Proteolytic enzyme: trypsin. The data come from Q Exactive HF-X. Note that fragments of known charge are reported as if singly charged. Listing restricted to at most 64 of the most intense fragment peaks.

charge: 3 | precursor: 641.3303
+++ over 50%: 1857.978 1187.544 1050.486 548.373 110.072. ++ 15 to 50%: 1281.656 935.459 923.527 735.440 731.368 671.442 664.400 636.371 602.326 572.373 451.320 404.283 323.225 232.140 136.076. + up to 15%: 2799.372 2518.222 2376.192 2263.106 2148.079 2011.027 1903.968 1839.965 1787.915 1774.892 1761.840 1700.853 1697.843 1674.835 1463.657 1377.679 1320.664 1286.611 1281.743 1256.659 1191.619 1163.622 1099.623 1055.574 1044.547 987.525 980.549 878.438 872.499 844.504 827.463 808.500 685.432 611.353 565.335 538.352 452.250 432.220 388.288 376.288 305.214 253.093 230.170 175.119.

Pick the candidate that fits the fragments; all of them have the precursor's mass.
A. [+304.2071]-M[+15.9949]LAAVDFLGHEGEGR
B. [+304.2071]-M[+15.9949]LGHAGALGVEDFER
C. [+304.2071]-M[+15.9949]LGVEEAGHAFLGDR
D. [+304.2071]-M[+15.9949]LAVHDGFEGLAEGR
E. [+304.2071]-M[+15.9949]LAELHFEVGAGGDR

It's D: [+304.2071]-M[+15.9949]LAVHDGFEGLAEGR. How many b and y ions match? 6 for A, 3 for B, 3 for C, 20 for D and 5 for E.

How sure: 99%
Ions assigned: y1 at 175.119, y2 at 232.140, y4 at 432.220, y6 at 602.326, y7 at 731.368, y8 at 878.438, y9 at 935.459, y10 at 1050.486, y11 at 1187.544, y12 at 1286.611, b1 at 452.250, b2 at 565.335, b3 at 636.371, b4 at 735.440, b5 at 872.499, b6 at 987.525, b7 at 1044.547, b8 at 1191.619, b9 at 1320.664, b10 at 1377.679, b3-CH4SO at 572.373, b4-CH4SO at 671.442, b5-CH4SO at 808.500, b6-CH4SO at 923.527, b7-CH4SO at 980.549, b9-CH4SO at 1256.659, a5 at 844.504, a8 at 1163.622, HD internal at 253.093, imm H at 110.072, tag ion at 305.214